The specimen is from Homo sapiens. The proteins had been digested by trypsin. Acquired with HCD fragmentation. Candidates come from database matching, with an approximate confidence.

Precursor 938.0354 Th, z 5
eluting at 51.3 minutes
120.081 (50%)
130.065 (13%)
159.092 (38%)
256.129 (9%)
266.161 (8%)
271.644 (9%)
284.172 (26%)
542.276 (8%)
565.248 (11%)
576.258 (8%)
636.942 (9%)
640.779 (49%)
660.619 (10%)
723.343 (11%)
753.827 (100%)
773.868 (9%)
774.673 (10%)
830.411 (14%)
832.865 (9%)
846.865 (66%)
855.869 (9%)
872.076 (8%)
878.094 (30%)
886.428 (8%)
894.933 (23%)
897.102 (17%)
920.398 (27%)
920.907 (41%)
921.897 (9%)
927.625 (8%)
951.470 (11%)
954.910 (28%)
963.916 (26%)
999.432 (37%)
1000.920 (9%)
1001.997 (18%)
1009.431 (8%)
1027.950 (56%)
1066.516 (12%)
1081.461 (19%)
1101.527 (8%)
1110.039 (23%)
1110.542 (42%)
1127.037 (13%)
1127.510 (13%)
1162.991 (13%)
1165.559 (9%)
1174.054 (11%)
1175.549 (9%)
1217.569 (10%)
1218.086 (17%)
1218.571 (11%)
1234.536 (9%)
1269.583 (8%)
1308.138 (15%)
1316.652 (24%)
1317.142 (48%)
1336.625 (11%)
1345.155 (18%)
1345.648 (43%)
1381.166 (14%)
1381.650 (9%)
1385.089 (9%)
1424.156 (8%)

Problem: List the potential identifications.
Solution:
* RRNDSYTEEEPEWFSAGPTSQSETIELTGFDDKILEEDHK [99%]

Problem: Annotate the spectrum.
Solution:
753.827	b12^2
846.865	b13^2
1027.950	b17^2
120.081	Imm-F
640.779	b10^2
1345.648	y24^2 iso1
1110.542	y19^2 iso1
920.907	b14^2 iso1
159.092	Imm-W
999.432	b16^2
878.094	y23^3
954.910	b15-H2O^2
920.398	b14^2
284.172	y2
963.916	b15^2
1316.652	y23^2
894.933	y15^2
1110.039	y19^2
1001.997	y17^2
1345.155	y24^2
897.102	y24^3
1308.138	y23-NH3^2
830.411	y14^2
1066.516	y18^2
723.343	y12^2
1336.625	y24-NH3^2
951.470	y16^2
1174.054	y20^2
1217.569	y21^2
271.644	b4^2
256.129	int. GPT
773.868	y13^2
1234.536	b21^2
1165.559	y20-NH3^2
1101.527	y19-NH3^2
1424.156	y26^2
576.258	b9^2
542.276	b4
266.161	y2-H2O
886.428	y15-NH3^2

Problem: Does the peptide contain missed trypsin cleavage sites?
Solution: 3: after R1, R2 and K33.

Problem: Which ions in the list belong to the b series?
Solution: b4, b9, b10, b12, b13, b14, b15, b16, b17 and b21.

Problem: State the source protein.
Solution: Eukaryotic translation initiation factor 4E transporter (EIF4ENIF1, Q9NRA8), residues 209 to 248.

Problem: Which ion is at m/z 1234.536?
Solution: It is b21^2 at m/z 1234.536: the first 21 residues (RRNDSYTEEEPEWFSAGPTSQ), charge 2+.